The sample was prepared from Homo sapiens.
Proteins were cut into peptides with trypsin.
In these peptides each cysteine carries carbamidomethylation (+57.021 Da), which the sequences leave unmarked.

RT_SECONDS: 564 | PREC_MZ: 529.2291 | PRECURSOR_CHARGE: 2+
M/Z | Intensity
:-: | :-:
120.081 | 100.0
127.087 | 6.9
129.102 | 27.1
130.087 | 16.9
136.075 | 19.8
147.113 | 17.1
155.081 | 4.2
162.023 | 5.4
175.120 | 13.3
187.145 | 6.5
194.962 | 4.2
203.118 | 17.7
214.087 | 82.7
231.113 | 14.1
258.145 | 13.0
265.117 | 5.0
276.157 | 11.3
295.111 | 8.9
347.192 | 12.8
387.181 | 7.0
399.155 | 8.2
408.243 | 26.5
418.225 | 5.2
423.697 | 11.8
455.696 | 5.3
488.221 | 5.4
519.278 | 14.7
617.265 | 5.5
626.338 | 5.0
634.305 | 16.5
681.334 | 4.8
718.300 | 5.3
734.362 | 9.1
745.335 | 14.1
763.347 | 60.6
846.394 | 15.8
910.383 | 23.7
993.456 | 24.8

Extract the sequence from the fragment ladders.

Taking the precursor at m/z 529.2291 with its charge of 2+, we get a neutral mass of 1056.444 Da.

Start at 19.018 (water plus a proton) and follow the y series from the C-terminus:
y1 147.113: +128.095 = K
y2 276.157: +129.044 = E
y3 347.192: +71.035 = A
y5 519.278: +172.086 = tentatively A + T, order unknown
y6 634.305: +115.027 = D
y7 763.347: +129.042 = E
y8 910.383: +147.036 = M(+15.99)
Last y -> MH+ (whole peptide): 147.07 = F

Combined: FM(+15.99)ED(172.086 Da)AEK. These steps give only the mass of each gap.

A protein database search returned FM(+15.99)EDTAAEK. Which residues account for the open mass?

Gap 172.086 -> TA (172.085)
Peptide mass: 1056.443 Da (calculated).

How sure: very high
Fragment annotation: 120.08 immonium F; 129.10 y1-H2O; 130.09 y1-NH3; 147.11 y1; 231.11 b2-CH4SO; 258.15 y2-H2O; 276.16 y2; 295.11 b2; 347.19 y3; 423.70 y8-CH4SO(2+); 455.70 y8(2+); 519.28 y5; 634.31 y6; 718.30 b7-CH4SO; 745.34 y7-H2O; 763.35 y7; 910.38 y8